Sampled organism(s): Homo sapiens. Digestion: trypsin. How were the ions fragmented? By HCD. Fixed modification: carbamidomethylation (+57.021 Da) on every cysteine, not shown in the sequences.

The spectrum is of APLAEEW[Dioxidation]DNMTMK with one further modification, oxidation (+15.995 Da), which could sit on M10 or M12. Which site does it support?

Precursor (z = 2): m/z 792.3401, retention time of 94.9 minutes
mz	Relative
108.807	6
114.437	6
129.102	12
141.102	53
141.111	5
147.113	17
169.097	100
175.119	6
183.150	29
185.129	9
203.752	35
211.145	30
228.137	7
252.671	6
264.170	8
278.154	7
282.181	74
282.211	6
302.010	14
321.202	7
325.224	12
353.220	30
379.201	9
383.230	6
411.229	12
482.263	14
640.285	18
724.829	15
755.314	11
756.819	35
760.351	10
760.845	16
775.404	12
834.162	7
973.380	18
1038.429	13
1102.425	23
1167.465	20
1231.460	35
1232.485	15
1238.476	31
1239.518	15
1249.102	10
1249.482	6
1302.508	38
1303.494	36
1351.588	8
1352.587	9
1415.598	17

The modification lies on M10, hence APLAEEW[Dioxidation]DNM[Oxidation]TMK. Checked against y2 at 278.154 and y3 at 379.201: M10 fits, no fit for M12.

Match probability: 90%
Fragment assignments:
| m/z | ion |
|---|---|
| 147.11 | y1 |
| 278.15 | y2 |
| 379.20 | y3 |
| 640.29 | y5 |
| 755.31 | y6 |
| 973.38 | y7 |
| 1102.43 | y8 |
| 1231.46 | y9 |
| 1302.51 | y10 |
| 1415.60 | y11 |
| 756.82 | y12^2 |
| 169.10 | b2 |
| 282.18 | b3 |
| 353.22 | b4 |
| 482.26 | b5 |
| 129.10 | y1-H2O |
| 1038.43 | y8-CH4SO |
| 1167.47 | y9-CH4SO |
| 1351.59 | y11-CH4SO |
| 724.83 | y12-CH4SO^2 |
| 264.17 | b3-H2O |
| 141.10 | a2 |
| 325.22 | a4 |
| 183.15 | internal-PL-CO |
| 185.13 | internal-LA |
| 211.15 | internal-PL |
| 411.23 | internal-PLAE |
| 1352.59 | y11-CH4SO+i |